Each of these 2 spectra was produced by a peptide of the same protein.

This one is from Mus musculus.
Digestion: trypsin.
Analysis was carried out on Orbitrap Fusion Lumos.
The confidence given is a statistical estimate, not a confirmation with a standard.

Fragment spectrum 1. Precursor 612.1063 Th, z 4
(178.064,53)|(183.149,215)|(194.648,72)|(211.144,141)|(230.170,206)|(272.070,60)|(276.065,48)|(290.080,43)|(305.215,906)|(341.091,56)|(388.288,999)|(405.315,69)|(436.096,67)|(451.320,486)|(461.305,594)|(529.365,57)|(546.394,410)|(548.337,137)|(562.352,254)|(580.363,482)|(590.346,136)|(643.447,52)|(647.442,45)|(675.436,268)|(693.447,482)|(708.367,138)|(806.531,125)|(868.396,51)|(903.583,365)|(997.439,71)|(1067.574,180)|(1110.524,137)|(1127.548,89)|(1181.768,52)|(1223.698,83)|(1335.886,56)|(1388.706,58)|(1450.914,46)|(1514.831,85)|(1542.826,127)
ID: LK(tmtpro)EC(cam)C(cam)DK(tmtpro)PLLEK(tmtpro)
Certainty: very strong
Peaks accounted for: 451.320 [y1] | 580.363 [y2] | 693.447 [y3] | 806.531 [y4] | 903.583 [y5] | 1335.886 [y6] | 1450.914 [y7] | 546.394 [b2] | 675.436 [b3] | 1110.524 [b6] | 1542.826 [b7] | 562.352 [y2-18] | 529.365 [b2-17] | 647.442 [a3] | 1514.831 [a7] | 183.149 [internal PL-28] | 211.144 [internal PL] | 272.070 [internal EC(cam)-18] | 276.065 [internal C(cam)D] | 290.080 [internal EC(cam)] | 436.096 [internal C(cam)C(cam)D] | 548.337 [internal DK(tmtpro)] | 643.447 [internal K(tmtpro)PL] | 708.367 [internal C(cam)DK(tmtpro)] | 868.396 [internal C(cam)C(cam)DK(tmtpro)] | 305.215 [tag ion]

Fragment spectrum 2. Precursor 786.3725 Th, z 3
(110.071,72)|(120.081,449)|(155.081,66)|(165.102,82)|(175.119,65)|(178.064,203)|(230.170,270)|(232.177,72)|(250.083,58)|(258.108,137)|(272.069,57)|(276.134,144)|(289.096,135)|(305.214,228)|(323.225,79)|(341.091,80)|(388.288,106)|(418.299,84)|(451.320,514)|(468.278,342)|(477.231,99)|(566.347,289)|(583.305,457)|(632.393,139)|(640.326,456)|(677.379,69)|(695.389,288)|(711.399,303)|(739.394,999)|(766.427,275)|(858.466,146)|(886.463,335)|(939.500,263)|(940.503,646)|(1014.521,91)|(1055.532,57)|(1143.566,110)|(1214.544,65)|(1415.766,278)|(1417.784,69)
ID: (tmtpro)-YN(deam)GVFQEC(cam)C(cam)QAEDK(tmtpro)
Certainty: very strong
Peaks accounted for: 451.320 [y1] | 566.347 [y2] | 695.389 [y3] | 766.427 [y4] | 1214.544 [y7] | 468.278 [b1] | 583.305 [b2] | 640.326 [b3] | 739.394 [b4] | 886.463 [b5] | 1014.521 [b6] | 1143.566 [b7] | 677.379 [y3-18] | 711.399 [a4] | 858.466 [a5] | 258.108 [internal QE] | 276.134 [internal FQ] | 289.096 [internal C(cam)Q] | 120.081 [imm(F)] | 305.214 [tag ion]

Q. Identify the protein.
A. Albumin (ALB, P02769, Bos taurus).

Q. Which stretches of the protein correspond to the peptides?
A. YNGVFQECCQAEDK (184-197), LKECCDKPLLEK (298-309).

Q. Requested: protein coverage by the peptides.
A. 4% (26 of 607 residues).